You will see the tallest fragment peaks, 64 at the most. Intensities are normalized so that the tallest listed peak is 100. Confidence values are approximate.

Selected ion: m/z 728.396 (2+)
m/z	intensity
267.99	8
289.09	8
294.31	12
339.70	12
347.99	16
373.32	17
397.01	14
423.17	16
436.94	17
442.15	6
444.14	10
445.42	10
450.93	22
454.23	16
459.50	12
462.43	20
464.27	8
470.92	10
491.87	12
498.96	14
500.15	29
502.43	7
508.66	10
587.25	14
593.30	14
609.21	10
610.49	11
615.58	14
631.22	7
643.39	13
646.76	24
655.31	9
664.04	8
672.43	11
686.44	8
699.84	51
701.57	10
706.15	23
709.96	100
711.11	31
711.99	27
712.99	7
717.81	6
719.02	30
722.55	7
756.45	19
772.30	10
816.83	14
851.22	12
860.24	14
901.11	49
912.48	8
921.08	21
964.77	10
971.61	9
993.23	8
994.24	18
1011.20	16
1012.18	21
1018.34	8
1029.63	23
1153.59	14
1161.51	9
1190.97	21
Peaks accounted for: y7-H2O^2 (442.15) | y4-H2O (444.14) | y4 (462.43) | y6 (772.30) | y7 (901.11) | y8 (1029.63)
Sequence: LIAEKEFYSTVR - probable, 90%
Calculated mass: 1454.7769 Da
Organism: Trichococcus patagoniensis
Precursor neutral mass: 1454.777 Da
Order taken from the database: L1-E4, F7-Y8, S9-R12

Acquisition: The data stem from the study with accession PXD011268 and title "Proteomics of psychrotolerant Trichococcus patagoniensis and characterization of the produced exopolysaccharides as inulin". The sample was taken from Trichococcus patagoniensis. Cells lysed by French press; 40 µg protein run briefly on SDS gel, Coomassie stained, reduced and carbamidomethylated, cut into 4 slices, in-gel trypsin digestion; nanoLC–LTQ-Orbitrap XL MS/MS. Recorded for this sample: strain: DSM 18806T; material: cells; treatment: growth at 30 °C; extract: French press lysate, in-gel tryptic digest; fraction: gel slice a. Protein cleavage by trypsin. The technique used to fragment the peptides was CID. Fragment tolerance: 0.5 m/z.